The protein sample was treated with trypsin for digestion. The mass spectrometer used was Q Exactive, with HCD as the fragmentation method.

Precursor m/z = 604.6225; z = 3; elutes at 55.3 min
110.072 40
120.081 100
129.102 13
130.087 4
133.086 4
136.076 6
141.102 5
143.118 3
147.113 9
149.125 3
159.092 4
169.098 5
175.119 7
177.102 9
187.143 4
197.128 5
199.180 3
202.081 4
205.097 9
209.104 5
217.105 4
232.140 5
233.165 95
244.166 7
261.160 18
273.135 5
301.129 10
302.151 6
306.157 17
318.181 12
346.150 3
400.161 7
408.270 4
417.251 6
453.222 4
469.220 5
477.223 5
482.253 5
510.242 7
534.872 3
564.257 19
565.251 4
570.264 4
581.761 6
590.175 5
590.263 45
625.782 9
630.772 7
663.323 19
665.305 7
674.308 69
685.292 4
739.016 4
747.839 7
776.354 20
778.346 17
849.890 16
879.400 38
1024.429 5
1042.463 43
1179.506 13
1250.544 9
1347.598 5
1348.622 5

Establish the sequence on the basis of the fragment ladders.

A neutral mass of 1810.846 Da follows from the precursor at m/z 604.6225 with charge 3+.

y-ion series, C-terminus onward, starting at 19.018 (water plus a proton):
y1 175.119: +156.101 = R
y2 232.140: +57.021 = G
y4 477.223: +245.083 = a gap that could be M + N
y5 564.257: +87.034 = S
y6 663.323: +99.066 = V
y7 778.346: +115.023 = D
y8 879.400: +101.054 = T
y9 1042.463: +163.063 = Y
y10 1179.506: +137.043 = H
y11 1250.544: +71.038 = A
y12 1347.598: +97.054 = P
The whole peptide (MH+) lies 464.25 above the last y ion, matching a gap, left open

b ladder, read from the N-terminal end, beginning with a proton (1.007):
b2 261.160: +260.153 = a gap that could be F + L/I
b3 318.181: +57.021 = G

The complement of y 1347.598 lies 147.08 from b 318.181: F

Together the steps give <gap 260.153>GFPAHYTDVS<gap 245.083>GR, with each open stretch written as its mass.

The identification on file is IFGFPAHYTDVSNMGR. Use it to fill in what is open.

IF weighs 260.152, for the gap of 260.153.
NM weighs 245.083, for the gap of 245.083.
The peptide's calculated mass is 1810.846 Da.

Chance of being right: 0.99
Fragment annotation: 110.072 = H immonium | 120.081 = F immonium | 136.076 = Y immonium | 141.102 = internal PA-CO | 169.098 = internal PA | 175.119 = y1 | 177.102 = internal FG-CO | 202.081 = internal SN | 205.097 = internal FG | 209.104 = internal AH | 232.140 = y2 | 233.165 = a2 | 261.160 = b2 | 273.135 = internal HY-CO | 301.129 = internal HY | 302.151 = internal GFP | 306.157 = internal PAH | 318.181 = b3 | 346.150 = y3-NH3 | 453.222 = internal FPAH | 469.220 = internal PAHY | 477.223 = y4 | 564.257 = y5 | 570.264 = internal PAHYT | 590.263 = y10²⁺ | 625.782 = y11²⁺ | 663.323 = y6 | 665.305 = y12-H2O²⁺ | 674.308 = y12²⁺ | 685.292 = internal PAHYTD | 747.839 = y13²⁺ | 776.354 = y14²⁺ | 778.346 = y7 | 849.890 = y15²⁺ | 879.400 = y8 | 1042.463 = y9 | 1179.506 = y10 | 1250.544 = y11 | 1347.598 = y12